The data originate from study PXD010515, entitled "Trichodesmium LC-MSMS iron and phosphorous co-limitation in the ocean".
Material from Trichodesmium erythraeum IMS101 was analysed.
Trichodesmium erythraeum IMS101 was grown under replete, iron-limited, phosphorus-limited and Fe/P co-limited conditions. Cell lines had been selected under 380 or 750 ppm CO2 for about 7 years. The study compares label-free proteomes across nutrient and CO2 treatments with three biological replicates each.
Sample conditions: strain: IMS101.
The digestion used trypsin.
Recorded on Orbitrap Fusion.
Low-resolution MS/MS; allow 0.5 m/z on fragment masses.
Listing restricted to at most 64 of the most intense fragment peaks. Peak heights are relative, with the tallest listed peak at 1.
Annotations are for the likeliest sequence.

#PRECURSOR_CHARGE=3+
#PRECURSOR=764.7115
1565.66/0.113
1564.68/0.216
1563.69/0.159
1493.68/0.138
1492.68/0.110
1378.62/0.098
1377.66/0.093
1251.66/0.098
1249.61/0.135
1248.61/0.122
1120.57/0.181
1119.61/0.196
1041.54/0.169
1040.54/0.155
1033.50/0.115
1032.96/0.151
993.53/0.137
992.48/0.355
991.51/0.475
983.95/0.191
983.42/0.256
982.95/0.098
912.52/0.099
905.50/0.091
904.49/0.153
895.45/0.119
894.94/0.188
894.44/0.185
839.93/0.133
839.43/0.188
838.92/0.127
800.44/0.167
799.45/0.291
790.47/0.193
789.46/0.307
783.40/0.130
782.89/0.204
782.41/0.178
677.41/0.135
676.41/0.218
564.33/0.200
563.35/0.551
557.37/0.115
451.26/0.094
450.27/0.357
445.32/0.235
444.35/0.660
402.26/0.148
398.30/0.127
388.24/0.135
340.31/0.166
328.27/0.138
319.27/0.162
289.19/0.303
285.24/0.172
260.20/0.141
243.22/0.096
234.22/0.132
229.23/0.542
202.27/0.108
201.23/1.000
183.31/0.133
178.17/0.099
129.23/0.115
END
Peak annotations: a2 = 201.23 | b2 = 229.23 | y3 = 319.27 | b3 = 328.27 | y4 = 450.27 | y4 isotope = 451.26 | y5 = 563.35 | y5 isotope = 564.33 | y6 = 676.41 | y14++ or b7-H2O = 782.41 | y7 = 789.46 | y7 isotope = 790.47 | y15++ = 839.43 | y8 = 904.49 | y8 isotope = 905.50 | y17++ = 983.42 | y9 = 991.51 | y9 isotope = 992.48 | y18++ = 1032.96 | y10 = 1119.61 | y11 = 1248.61 | y12 = 1377.66 | y12 isotope = 1378.62 | y13 = 1492.68 | y14 = 1563.69
Possible peptides:
- DIVC(+57.02)QIADEEKSDLIIMGSR	99%
Mods: carbamidomethylation on C4
Elemental formula: C95H162N26O35S2
Calculated monoisotopic mass: 2291.1137 Da
Mass error: -0.5 ppm
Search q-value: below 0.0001
Precursor neutral mass: 2291.113 Da
Order taken from the database: D1-I2, C4-Q5, G18-R20